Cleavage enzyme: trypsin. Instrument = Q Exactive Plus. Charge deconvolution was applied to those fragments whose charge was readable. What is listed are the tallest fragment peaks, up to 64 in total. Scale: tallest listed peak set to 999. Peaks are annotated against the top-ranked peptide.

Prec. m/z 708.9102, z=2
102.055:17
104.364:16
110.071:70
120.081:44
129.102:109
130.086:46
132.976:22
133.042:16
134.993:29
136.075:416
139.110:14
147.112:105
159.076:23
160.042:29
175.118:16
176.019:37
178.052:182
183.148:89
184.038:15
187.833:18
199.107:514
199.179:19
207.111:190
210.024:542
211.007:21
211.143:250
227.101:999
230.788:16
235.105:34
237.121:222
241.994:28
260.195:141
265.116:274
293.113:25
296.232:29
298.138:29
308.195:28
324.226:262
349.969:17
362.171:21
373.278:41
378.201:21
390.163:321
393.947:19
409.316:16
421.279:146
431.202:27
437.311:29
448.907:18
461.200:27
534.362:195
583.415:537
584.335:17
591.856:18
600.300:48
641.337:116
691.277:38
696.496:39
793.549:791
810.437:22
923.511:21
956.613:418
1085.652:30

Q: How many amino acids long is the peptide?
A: 12 amino acid residues.

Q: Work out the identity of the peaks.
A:
102.06 imm(E)
129.10 y1-H2O
130.09 y1-NH3
136.08 imm(Y)
147.11 y1
207.11 a2
235.11 b2
260.20 y2
298.14 int. APE
308.20 int. PLP
324.23 int. LPL
373.28 y3
390.16 int. PEY
421.28 int. PLPL
437.31 int. LPLI
461.20 b4
534.36 int. PLPLI
583.42 y5
591.86 y10²⁺
600.30 int. PEYPL
696.50 y6
793.55 y7
956.61 y8
1085.65 y9

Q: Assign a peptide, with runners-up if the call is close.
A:
1) YAPEYPLPLIIK, probability 99%

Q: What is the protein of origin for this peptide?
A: Desmocollin-1 (DSC1, Q08554), residues 220 to 231.